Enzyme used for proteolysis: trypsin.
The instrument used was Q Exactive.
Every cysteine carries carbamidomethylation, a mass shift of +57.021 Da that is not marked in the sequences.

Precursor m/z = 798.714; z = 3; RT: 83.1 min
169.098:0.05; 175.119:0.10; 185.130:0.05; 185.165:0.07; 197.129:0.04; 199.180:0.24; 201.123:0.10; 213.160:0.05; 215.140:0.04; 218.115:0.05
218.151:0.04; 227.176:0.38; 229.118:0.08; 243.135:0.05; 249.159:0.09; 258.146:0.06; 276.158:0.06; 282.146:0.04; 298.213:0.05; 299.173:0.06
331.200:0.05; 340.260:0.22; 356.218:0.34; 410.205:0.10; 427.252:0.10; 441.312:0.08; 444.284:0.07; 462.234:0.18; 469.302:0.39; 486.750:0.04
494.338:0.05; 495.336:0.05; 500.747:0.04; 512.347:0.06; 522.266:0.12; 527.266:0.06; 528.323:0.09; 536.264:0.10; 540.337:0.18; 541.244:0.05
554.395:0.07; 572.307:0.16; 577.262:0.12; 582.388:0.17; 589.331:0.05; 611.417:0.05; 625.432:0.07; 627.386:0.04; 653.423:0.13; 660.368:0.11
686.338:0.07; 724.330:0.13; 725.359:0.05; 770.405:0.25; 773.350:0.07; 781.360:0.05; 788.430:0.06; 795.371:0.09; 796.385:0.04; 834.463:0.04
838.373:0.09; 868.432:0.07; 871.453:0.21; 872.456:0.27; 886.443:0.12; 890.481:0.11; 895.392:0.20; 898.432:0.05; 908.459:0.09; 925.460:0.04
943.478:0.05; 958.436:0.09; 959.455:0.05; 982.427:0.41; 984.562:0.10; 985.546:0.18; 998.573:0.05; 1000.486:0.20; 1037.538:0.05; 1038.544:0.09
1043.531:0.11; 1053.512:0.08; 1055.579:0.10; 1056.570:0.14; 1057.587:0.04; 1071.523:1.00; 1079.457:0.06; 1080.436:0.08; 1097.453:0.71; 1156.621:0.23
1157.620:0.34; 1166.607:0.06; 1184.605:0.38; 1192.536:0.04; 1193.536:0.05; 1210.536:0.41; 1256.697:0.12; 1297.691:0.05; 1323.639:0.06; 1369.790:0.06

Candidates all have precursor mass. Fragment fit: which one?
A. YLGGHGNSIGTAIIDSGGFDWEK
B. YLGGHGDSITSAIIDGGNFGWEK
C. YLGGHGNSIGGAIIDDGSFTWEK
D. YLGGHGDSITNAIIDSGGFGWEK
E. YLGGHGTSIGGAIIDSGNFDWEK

E = YLGGHGTSIGGAIIDSGNFDWEK.

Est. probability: 99%
Matched peaks:
ion	m/z
AI internal	185.130
II-CO internal	199.180
SI internal	201.123
II internal	227.176
ID internal	229.118
a2	249.159
y2-H2O	258.146
y2	276.158
AII internal	298.213
IGGA internal	299.173
y3	462.234
b11^2+	500.747
b12^2+	536.264
y4	577.262
y5	724.330
y6	838.373
b9-H2O	868.432
b9	886.443
y7	895.392
b10-H2O	925.460
b20-NH3^2+	958.436
y8	982.427
b11	1000.486
a12	1043.531
b12-H2O	1053.512
b12	1071.523
y9-NH3	1080.436
y9	1097.453
b13	1184.605
y10-H2O	1192.536
y10-H2O isotope	1193.536
y10	1210.536
b14	1297.691